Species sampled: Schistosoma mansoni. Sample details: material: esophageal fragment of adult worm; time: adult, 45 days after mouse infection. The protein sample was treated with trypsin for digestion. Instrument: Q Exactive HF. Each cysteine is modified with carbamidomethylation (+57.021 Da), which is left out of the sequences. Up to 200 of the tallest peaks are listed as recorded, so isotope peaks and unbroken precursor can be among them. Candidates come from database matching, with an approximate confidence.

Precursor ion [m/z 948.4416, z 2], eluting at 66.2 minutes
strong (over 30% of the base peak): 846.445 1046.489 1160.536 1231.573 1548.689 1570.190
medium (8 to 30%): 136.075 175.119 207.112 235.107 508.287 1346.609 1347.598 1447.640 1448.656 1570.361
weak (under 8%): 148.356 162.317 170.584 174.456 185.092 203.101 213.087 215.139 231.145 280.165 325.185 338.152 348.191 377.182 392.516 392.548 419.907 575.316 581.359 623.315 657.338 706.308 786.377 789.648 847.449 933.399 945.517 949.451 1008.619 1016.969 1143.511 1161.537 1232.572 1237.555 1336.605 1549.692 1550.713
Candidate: SFITTDANPYYDSFVR
Estimated probability: 0.99
Mods: none
Elemental formula: C87H122N20O28
Calculated mass: 1894.8737 Da
Precursor mass error: -2.7 ppm
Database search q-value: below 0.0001
Order not fixed by the main ion series: S1-F2, P9-Y10, S13-V15
Interpreted peaks: 136.08 imm. Y, 175.12 y1+, 185.09 TT-H2O internal, 203.10 TT internal, 207.11 a2+, 215.14 IT internal, 235.11 b2+, 348.19 b3+, 508.29 y4+, 623.32 y5+, 786.38 y6+, 1046.49 y8+, 1143.51 y9-NH3+, 1160.54 y9+, 1161.54 y9+ iso1, 1231.57 y10+, 1232.57 y10+ iso1, 1346.61 y11+, 1447.64 y12+, 1548.69 y13+, 1549.69 y13+ iso1